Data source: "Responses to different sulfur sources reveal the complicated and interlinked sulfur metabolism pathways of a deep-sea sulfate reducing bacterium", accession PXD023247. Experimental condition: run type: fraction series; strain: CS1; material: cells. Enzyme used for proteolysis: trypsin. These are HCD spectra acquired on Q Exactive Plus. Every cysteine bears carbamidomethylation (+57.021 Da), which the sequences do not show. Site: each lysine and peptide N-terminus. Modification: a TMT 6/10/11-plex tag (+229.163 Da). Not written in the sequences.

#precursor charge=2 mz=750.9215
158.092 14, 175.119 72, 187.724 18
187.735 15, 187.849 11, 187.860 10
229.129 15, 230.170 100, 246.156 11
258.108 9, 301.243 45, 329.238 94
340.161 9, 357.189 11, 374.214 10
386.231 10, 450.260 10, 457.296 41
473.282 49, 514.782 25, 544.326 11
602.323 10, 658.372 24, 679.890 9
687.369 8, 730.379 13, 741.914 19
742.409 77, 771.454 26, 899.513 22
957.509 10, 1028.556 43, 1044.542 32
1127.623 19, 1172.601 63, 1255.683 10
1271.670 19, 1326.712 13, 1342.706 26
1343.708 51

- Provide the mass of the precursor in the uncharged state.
  1499.828 Da, which is the difference m/z − 1.00728 multiplied by 2.

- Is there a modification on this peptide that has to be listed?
  No, nothing to report.

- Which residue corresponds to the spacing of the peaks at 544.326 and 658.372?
  The two peaks differ by 114.046; this matches asparagine (N), residue mass 114.043.

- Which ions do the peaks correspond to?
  {"230.170": "intact tag", "329.238": "b(1)", "742.409": "parent-NH3++", "175.119": "y(1)", "1172.601": "y(10)", "473.282": "y(4)", "301.243": "a(1)", "1028.556": "b(7)", "457.296": "b(2)", "1044.542": "y(9)", "771.454": "b(5)", "658.372": "b(4)", "899.513": "b(6)", "1127.623": "b(8)", "741.914": "parent-H2O++", "229.129": "y(2)-NH3", "158.092": "y(1)-NH3", "1326.712": "b(10)", "730.379": "y(6)", "246.156": "y(2)", "544.326": "b(3)", "357.189": "y(3)-NH3", "1255.683": "b(9)", "957.509": "y(8)", "602.323": "y(5)", "374.214": "y(3)", "258.108": "internal QE"}

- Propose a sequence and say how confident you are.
  VQSNLQEVQAR (confidence 0.99)

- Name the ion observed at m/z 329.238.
  m/z 329.238 is labelled b(1), which refers to the first residue (V), charge 1+.

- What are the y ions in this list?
  y1, y2, y3, y4, y5, y6, y8, y9 and y10.

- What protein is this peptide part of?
  Glutamine--fructose-6-phosphate aminotransferase [isomerizing] (glmS, A0ABX6NHY8), residues 539 to 549.